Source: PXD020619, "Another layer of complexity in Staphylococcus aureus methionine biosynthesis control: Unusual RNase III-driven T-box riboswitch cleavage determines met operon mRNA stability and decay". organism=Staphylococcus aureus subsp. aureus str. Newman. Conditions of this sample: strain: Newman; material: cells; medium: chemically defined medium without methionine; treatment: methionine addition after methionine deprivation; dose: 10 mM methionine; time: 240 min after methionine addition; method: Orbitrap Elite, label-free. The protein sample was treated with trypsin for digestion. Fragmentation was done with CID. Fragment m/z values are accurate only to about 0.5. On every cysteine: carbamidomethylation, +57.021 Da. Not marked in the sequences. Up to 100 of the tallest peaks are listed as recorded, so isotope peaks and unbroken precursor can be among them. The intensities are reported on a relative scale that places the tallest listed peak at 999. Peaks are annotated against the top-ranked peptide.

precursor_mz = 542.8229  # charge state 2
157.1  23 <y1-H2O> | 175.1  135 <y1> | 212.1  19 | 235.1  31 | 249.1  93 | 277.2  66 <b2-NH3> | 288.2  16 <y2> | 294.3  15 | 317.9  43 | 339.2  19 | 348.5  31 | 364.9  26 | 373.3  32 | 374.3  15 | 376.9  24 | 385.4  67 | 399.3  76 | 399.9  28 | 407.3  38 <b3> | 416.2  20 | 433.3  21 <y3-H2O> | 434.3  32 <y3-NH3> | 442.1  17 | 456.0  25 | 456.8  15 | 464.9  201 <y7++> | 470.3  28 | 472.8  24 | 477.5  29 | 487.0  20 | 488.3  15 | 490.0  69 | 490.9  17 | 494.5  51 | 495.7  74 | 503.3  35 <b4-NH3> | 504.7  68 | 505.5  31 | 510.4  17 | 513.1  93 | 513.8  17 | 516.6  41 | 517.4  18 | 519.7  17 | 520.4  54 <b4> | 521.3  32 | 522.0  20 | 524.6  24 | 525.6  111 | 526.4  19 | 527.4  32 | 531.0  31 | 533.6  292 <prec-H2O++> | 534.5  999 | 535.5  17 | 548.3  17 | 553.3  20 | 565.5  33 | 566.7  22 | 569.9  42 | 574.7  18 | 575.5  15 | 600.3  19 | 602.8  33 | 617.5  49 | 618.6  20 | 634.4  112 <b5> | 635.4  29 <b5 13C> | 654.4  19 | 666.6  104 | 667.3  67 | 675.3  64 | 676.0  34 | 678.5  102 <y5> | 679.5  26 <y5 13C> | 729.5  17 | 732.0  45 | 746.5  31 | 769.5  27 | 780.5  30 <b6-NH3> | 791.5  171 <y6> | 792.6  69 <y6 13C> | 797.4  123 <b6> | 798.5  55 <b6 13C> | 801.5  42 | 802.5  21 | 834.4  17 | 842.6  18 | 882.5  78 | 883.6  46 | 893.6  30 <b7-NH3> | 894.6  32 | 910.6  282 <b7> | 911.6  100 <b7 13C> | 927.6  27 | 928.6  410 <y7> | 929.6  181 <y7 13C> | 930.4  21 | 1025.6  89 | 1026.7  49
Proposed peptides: {"RHLLNYLR": "99%"}
Mods: none; Bond coverage: 7 of 7; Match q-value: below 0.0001; Taxon: Staphylococcus aureus; Neutral mass: 1083.631 Da; Order not shown by the fragments: none